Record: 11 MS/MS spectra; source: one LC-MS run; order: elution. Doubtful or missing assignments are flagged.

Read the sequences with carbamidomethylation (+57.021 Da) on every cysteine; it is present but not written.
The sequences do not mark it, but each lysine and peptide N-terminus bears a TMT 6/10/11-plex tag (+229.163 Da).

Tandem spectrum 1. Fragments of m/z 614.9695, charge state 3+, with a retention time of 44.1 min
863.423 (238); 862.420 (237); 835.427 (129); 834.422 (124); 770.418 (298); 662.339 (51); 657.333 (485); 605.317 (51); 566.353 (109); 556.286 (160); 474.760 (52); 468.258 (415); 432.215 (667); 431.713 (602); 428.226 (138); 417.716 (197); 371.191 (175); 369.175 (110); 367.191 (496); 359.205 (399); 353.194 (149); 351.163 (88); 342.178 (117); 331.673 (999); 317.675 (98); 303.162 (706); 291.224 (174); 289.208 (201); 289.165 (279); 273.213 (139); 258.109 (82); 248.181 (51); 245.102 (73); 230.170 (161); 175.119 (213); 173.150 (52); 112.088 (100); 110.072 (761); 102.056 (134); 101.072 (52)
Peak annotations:
immonium Q: 101.072
immonium H: 110.072
immonium R-NH3: 112.088
y1: 175.119
cleaved tag: 230.170
a1: 289.208
y7-H2O^2+: 417.716
b4: 605.317
b5: 662.339
y7-H2O: 834.422
y7-H2O 13C: 835.427
Match: SNSSGGTGGGDLQPSHR, 0.60

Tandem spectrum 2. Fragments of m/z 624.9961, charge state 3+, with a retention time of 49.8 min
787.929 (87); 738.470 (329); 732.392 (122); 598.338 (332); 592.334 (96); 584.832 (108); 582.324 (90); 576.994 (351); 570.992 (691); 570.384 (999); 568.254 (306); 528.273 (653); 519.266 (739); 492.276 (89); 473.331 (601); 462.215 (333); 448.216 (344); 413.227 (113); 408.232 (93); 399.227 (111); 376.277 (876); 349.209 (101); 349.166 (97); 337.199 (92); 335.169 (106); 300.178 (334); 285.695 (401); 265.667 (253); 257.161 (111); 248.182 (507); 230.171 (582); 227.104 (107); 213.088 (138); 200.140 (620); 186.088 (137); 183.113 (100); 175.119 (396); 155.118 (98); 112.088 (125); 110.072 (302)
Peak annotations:
immonium R-NH3: 112.088
internal PD: 213.088
internal PE: 227.104
cleaved tag: 230.171
b3^2+: 265.667
y3^2+: 285.695
b4-H3PO4^2+: 300.178
b4^2+: 349.166
y1: 376.277
b6-H3PO4^2+: 413.227
b6^2+: 462.215
y2: 473.331
b8-H3PO4^2+: 519.266
b8^2+: 568.254
y3: 570.384
p-H3PO4^3+: 592.334
y5: 738.470
Match: SGRS[+79.9663]PEPDPAPPK, 0.98
Molecular formula: C73[13C]8H132N19[15N]2O27P | Mass error: +6.2 ppm | Bond coverage: 7 of 12 | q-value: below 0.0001 | Residues whose order the peaks leave open: S1-R3, P5-E6, P7-D8, P9-A10

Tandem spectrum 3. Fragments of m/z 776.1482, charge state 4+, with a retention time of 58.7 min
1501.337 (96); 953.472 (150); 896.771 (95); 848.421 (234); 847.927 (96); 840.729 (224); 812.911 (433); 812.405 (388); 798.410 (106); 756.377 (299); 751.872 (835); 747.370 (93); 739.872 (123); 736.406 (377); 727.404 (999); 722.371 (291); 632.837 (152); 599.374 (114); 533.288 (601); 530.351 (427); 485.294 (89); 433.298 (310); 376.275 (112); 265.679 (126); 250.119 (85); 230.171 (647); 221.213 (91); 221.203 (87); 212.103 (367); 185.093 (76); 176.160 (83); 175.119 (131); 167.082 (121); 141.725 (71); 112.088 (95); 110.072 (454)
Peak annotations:
immonium H: 110.072
immonium R-NH3: 112.088
cleaved tag: 230.171
y3^2+: 265.679
y1: 376.275
y2: 433.298
y3: 530.351
b7^2+: 533.288
y4-H3PO4: 599.374
b9^2+: 632.837
y12^2+: 739.872
b13^2+: 812.405
b13^2+ 13C: 812.911
b14^2+: 847.927
b16^2+: 953.472
Match: REHANIDAQSGSQAPNPSTTIS[+79.9663]PGK, 0.85
Molecular formula: C121[13C]8H212N37[15N]2O47P | Mass error: +9.4 ppm | Bond coverage: 8 of 24 | Residues whose order the peaks leave open: R1-D7, A8-Q9, S10-Q13, P15-N16, P17-S22

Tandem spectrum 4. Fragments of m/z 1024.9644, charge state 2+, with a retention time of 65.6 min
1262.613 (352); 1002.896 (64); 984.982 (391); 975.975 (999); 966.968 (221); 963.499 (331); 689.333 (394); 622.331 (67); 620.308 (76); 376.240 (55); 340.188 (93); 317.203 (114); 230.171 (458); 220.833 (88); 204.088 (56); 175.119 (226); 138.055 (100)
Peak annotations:
y1: 175.119
cleaved tag: 230.171
b1: 317.203
a2: 376.240
b4: 620.308
y5: 622.331
b5-H3PO4: 689.333
y8: 963.499
p-H3PO4^2+: 975.975
y11: 1262.613
Match: SSSES[+79.9663]PSDNQVFQATR, 0.90
Molecular formula: C78[13C]4H131N23[15N]O35P | Mass error: +4.5 ppm | Bond coverage: 6 of 15 | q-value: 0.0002 | Residues whose order the peaks leave open: S2-E4, P6-D8, N9-V11, F12-T15

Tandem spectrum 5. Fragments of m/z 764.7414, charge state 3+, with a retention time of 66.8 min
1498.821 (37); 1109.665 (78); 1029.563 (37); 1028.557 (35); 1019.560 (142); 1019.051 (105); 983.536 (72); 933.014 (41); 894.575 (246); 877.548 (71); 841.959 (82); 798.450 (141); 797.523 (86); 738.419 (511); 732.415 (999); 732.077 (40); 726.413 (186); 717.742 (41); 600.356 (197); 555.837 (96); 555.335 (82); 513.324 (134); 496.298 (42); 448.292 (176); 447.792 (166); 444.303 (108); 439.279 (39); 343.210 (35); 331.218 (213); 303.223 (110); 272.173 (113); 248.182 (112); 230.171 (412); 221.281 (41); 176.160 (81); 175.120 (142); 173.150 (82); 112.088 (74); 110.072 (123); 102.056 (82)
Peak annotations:
immonium E: 102.056
immonium R-NH3: 112.088
y1: 175.120
cleaved tag: 230.171
y2: 272.173
a1: 303.223
b1: 331.218
y3: 343.210
y6-NH3^2+: 439.279
b2: 444.303
y6^2+: 447.792
y6^2+ 13C: 448.292
y7-NH3^2+: 496.298
b3-H3PO4: 513.324
y8^2+: 555.335
y8^2+ 13C: 555.837
b4-H3PO4: 600.356
p-H3PO4^3+: 732.077
y5: 797.523
y6-NH3: 877.548
y6: 894.575
y8: 1109.665
Match: TLS[+79.9663]SPTGTETNPPKAPR, 0.60; alternatively TLSS[+79.9663]PTGTETNPPKAPR, 0.30

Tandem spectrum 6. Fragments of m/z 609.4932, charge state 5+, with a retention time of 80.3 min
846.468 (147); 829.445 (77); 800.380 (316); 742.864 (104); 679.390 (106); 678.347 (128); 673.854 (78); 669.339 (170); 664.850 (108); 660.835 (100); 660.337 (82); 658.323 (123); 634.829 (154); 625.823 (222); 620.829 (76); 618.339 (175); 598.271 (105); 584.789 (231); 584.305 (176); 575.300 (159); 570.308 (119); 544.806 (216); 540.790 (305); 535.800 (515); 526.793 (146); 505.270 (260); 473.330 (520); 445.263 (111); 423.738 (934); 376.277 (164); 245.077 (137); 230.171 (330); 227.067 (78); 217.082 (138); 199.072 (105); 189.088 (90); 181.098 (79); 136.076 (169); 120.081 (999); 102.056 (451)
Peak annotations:
immonium E: 102.056
immonium F: 120.081
immonium Y: 136.076
internal ST: 189.088
internal TD-H2O: 199.072
internal TD: 217.082
internal ED-H2O: 227.067
cleaved tag: 230.171
internal ED: 245.077
y1: 376.277
b5^2+: 423.738
y2: 473.330
b6^2+: 505.270
y8-H3PO4^2+: 535.800
b7^2+: 540.790
b8-H2O^2+: 575.300
b8^2+: 584.305
y8^2+: 584.789
b9-H2O^2+: 625.823
b9^2+: 634.829
y9^2+: 658.323
b10-H2O^2+: 669.339
y10-H3PO4^2+: 673.854
b10^2+: 678.347
b11^2+: 742.864
b12^2+: 800.380
b5-NH3: 829.445
b5: 846.468
Match: RFPTDYASTSEDEFGSNRNS[+79.9663]PK, 0.75; alternatively RFPTDYASTSEDEFGS[+79.9663]NRNSPK, 0.20

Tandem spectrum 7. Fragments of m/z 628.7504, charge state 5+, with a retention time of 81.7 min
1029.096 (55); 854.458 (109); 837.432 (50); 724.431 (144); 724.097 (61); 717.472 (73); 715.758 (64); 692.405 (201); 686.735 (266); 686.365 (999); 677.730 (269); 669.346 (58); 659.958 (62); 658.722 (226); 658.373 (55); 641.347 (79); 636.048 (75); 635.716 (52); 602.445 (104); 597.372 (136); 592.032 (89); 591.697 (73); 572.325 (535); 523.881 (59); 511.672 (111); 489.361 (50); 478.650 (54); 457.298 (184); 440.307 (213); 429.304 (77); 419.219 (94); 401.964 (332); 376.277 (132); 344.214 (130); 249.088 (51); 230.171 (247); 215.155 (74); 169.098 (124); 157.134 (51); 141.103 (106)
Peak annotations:
internal PA-CO: 141.103
internal PA: 169.098
cleaved tag: 230.171
b2: 344.214
y1: 376.277
y4^3+: 401.964
a3: 429.304
y5^3+: 440.307
b3: 457.298
y6^3+: 478.650
y2: 489.361
y7^3+: 511.672
b4: 572.325
y9^3+: 597.372
y4^2+: 602.445
y10^3+: 635.716
y10^3+ 13C: 636.048
a5: 658.373
y5^2+: 659.958
b5-NH3: 669.346
b5: 686.365
y6^2+: 717.472
b7-NH3: 837.432
b7: 854.458
Match: GGIDNPAITS[+79.9663]DQEVDDKKIK, 0.50; alternatively GGIDNPAIT[+79.9663]SDQEVDDKKIK, 0.45

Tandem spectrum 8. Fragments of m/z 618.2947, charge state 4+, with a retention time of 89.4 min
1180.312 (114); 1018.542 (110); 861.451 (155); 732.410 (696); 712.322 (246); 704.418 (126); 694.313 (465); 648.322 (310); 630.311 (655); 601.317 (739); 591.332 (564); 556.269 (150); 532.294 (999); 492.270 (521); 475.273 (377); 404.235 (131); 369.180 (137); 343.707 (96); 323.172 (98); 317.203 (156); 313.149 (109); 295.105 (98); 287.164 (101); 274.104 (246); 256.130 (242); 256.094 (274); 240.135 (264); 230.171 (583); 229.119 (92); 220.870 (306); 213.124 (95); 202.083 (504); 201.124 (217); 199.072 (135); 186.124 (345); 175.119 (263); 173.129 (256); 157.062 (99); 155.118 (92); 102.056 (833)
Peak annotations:
immonium E: 102.056
y1: 175.119
cleaved tag: 230.171
internal EGS-H2O: 256.094
internal EGS: 274.104
y5-H3PO4^2+: 313.149
b1: 317.203
b2: 404.235
b3: 475.273
y4-CH4SO: 492.270
b4: 532.294
y4: 556.269
b5-H2O: 601.317
a6: 704.418
y6-H3PO4: 712.322
b6: 732.410
b7: 861.451
Match: SSAGSLESNVEGSIISS[+79.9663]PHM[+15.9949]R, 0.95
Molecular formula: C95[13C]4H166N28[15N]O40PS | Mass error: +3.5 ppm | Bond coverage: 8 of 20 | Residues whose order the peaks leave open: S5-L6, S8-S17, P18-M20

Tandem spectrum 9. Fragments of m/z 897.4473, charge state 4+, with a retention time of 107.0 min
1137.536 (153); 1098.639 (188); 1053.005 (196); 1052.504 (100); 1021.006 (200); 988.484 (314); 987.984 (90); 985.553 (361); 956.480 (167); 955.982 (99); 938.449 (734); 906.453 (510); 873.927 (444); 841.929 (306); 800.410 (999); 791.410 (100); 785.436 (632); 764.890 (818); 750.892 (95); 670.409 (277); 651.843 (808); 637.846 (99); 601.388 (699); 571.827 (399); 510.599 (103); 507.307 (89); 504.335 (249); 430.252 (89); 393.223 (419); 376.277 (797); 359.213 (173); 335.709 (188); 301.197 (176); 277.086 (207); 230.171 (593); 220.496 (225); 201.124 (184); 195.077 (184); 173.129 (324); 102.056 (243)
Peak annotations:
immonium E: 102.056
internal IS-CO: 173.129
internal IS: 201.124
cleaved tag: 230.171
internal M[+15.9949]E: 277.086
y3^2+: 301.197
y4-H3PO4^2+: 335.709
b1: 359.213
y1: 376.277
y5-H3PO4^2+: 393.223
b2: 430.252
y2: 504.335
b5^2+: 507.307
b6^2+: 571.827
y3: 601.388
b7^2+: 651.843
y4-H3PO4: 670.409
b9^2+: 764.890
y5-H3PO4: 785.436
b10-H2O^2+: 791.410
b10^2+: 800.410
b11^2+: 873.927
b12^2+: 938.449
y7-H3PO4: 985.553
b13^2+: 987.984
b14^2+: 1052.504
b14^2+ 13C: 1053.005
y8-H3PO4: 1098.639
b16-H2O^2+: 1137.536
Match: EAPKEECPEAM[+15.9949]EVETSVISIDS[+79.9663]PQK, 0.99
Molecular formula: C141[13C]12H252N32[15N]3O56PS2 | Mass error: +4.5 ppm | Bond coverage: 14 of 24 | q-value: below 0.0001 | Residues whose order the peaks leave open: P3-E5, P8-E9, T15-S22

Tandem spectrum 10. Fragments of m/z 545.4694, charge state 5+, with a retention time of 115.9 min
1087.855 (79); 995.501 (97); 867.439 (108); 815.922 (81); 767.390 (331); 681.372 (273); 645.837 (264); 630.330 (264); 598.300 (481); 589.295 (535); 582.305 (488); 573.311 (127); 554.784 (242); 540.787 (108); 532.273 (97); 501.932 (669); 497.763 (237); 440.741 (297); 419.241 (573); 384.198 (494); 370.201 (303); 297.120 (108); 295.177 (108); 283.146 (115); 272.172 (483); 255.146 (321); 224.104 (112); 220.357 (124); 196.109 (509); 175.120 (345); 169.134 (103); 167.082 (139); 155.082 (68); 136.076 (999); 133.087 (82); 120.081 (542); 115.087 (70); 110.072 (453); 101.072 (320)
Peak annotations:
immonium Q: 101.072
immonium H: 110.072
immonium F: 120.081
immonium Y: 136.076
y1: 175.120
y2-NH3: 255.146
y2: 272.172
y4-NH3^2+: 283.146
b5^2+: 384.198
y3: 419.241
b6^2+: 440.741
b7^2+: 497.763
b8^2+: 554.784
b3: 573.311
y4: 582.305
b9-H2O^2+: 589.295
b9^2+: 598.300
b4: 630.330
b10-H2O^2+: 645.837
y5: 681.372
b5: 767.390
b14-H3PO4^2+: 815.922
y7: 867.439
y8: 995.501
Match: LDDGHLNNSLGS[+79.9663]PVQADVYFPR, 0.70; alternatively LDDGHLNNS[+79.9663]LGSPVQADVYFPR, 0.30

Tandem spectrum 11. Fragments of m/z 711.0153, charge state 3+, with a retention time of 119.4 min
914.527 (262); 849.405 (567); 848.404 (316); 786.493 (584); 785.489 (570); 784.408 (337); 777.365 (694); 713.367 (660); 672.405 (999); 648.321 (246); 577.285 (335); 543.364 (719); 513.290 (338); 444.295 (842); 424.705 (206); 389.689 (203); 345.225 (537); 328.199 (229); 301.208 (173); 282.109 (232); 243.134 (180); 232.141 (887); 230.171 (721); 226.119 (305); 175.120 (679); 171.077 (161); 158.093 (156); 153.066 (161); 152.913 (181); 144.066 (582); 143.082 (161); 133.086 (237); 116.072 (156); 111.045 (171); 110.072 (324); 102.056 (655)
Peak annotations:
immonium E: 102.056
y1-NH3: 158.093
y1: 175.120
cleaved tag: 230.171
y2: 232.141
internal EL: 243.134
b1: 301.208
y3-NH3: 328.199
y3: 345.225
y4: 444.295
b3-CH4SO: 513.290
y5: 543.364
b3: 577.285
b4: 648.321
y6: 672.405
b5-CH4SO: 713.367
b5: 777.365
b6-CH4SO: 784.408
y7: 785.489
b6: 848.404
y8: 914.527
Match: AM[+15.9949]EAEAT[+79.9663]STELEVVLGR, 0.40; alternatively AM[+15.9949]EAEATS[+79.9663]TELEVVLGR, 0.40; alternatively AM[+15.9949]EAEATST[+79.9663]ELEVVLGR, 0.20

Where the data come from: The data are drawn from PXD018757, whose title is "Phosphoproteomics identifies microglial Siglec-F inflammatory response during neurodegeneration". The sample was prepared from Mus musculus. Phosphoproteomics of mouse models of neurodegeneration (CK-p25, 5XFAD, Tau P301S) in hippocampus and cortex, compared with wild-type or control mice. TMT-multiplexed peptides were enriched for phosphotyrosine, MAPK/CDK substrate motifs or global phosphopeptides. Recorded for this sample: method: TMT labelled, phosphopeptide enrichment, LC-MS/MS. The enzyme used for digestion was trypsin. Fragmentation | HCD.